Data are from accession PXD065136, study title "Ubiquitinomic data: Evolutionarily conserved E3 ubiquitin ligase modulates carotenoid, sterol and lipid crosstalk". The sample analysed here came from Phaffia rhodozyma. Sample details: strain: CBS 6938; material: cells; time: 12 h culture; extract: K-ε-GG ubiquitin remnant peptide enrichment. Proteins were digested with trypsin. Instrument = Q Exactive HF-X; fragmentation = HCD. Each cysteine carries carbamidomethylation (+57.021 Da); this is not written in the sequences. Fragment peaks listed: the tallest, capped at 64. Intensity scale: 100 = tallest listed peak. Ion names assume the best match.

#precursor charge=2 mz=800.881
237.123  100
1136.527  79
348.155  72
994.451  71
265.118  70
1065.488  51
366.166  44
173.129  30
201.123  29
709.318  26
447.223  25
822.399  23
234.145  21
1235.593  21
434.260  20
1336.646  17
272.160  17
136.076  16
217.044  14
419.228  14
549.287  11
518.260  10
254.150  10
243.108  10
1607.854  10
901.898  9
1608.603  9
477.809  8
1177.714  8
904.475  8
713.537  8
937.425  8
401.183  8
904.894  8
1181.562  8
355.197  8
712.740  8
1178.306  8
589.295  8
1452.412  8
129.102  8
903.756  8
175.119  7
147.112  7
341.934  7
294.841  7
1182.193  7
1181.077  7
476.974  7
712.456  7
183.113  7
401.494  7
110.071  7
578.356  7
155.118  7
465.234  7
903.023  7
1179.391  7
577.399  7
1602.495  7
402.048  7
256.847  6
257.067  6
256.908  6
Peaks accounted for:
147.11: y1
234.15: y2
434.26: y4
549.29: y5
709.32: y6
822.40: y7
937.43: y8
994.45: y9
1065.49: y10
1136.53: y11
1235.59: y12
1336.65: y13
265.12: b2
366.17: b3
465.23: b4
129.10: y1-H2O
348.16: b3-H2O
447.22: b4-H2O
518.26: b5-H2O
589.30: b6-H2O
237.12: a2
173.13: internal TV-CO
183.11: internal TV-H2O
201.12: internal TV
254.15: internal TVA-H2O
272.16: internal TVA
136.08: immonium Y
Top candidate: TYTVAAGDICDSISK (0.99)
Elemental formula: C67H109N17O26S; Backbone bonds with an ion: 12 of 14; Source protein: Chitinase (A0A0F7SHC3); Protein's organism: Phaffia rhodozyma; Order taken from the database: T1-Y2, S12-I13